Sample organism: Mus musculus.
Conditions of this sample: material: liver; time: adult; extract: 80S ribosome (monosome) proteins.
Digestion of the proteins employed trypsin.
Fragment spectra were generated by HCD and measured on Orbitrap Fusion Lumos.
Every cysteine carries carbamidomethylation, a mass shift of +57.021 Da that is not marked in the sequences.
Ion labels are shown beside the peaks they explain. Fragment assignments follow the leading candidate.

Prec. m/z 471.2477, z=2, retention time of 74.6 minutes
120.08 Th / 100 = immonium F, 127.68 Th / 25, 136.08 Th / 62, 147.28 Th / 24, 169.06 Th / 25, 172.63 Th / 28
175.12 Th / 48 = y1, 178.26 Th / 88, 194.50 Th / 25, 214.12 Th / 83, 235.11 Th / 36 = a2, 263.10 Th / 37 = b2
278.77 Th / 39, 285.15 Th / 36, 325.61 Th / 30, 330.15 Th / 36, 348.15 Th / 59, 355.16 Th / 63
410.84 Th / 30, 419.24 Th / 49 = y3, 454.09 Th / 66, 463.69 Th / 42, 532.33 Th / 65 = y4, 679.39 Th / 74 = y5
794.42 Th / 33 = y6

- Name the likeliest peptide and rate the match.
  FDFLFPR
Confidence: very high, 99%
Other contenders: none

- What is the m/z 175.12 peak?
  The signal at m/z 175.12 corresponds to y1, namely the last residue (R), charge 1+.